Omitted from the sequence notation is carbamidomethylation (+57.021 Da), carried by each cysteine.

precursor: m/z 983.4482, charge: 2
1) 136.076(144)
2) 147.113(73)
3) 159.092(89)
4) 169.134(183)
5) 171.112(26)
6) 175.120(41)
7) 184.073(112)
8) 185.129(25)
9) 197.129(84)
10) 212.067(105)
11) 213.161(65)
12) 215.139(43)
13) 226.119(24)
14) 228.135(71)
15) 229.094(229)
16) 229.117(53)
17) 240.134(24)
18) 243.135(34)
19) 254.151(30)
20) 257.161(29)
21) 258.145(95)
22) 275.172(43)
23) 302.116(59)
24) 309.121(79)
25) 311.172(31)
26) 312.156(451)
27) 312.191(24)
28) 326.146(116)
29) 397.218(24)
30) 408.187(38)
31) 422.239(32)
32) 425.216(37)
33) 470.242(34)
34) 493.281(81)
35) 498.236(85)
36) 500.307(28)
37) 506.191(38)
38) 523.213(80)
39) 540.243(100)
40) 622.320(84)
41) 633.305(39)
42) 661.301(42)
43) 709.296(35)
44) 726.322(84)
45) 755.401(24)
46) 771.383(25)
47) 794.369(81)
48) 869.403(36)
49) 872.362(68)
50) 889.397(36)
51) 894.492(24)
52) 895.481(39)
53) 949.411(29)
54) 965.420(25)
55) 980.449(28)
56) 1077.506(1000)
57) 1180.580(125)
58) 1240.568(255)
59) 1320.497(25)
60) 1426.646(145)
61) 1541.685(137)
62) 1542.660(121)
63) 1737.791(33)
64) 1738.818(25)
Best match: NNPVDWYPWGDEAFQK 99%
PTMs: none | Calculated mass: 1964.8693 Da | Error: +6.4 ppm | Organism: Nematostella vectensis | Residues whose order the peaks leave open: G10-D11
Peaks accounted for: 147.11 (y1), 275.17 (y2), 422.24 (y3), 493.28 (y4), 622.32 (y5), 794.37 (y7), 980.45 (y8), 1077.51 (y9), 1240.57 (y10), 1426.65 (y11), 1541.69 (y12), 1737.79 (y14), 869.40 (y14²⁺), 229.09 (b2), 326.15 (b3), 425.22 (b4), 540.24 (b5), 726.32 (b6), 257.16 (y2-H2O), 258.15 (y2-NH3), 212.07 (b2-NH3), 309.12 (b3-NH3), 408.19 (b4-NH3), 523.21 (b5-NH3), 709.30 (b6-NH3), 872.36 (b7-NH3), 397.22 (a4), 169.13 (internal PV-CO), 197.13 (internal PV), 302.12 (internal DW), 311.17 (internal NPV), 312.16 (internal PVD), 498.24 (internal PVDW), 661.30 (internal PVDWY), 136.08 (imm Y), 159.09 (imm W)

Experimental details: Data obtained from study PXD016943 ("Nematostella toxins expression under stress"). Origin (species): Nematostella vectensis. The study asks how abiotic stress affects venom (toxin) production in the sea anemone Nematostella vectensis from populations along a latitudinal cline. For proteomics, female polyps from a Massachusetts and a North Carolina population were exposed to a combined stress (heat, salinity, UV) or kept at control conditions, and their proteomes were compared by label-free quantification, with control and stress samples run in pairs and technical triplicates. Sample details: material: whole polyps (3 females pooled); strain: North Carolina population; treatment: control (20 °C, normal conditions). Enzymatic digestion was performed using trypsin. The mass spectrometer used was Q Exactive, with HCD as the fragmentation method.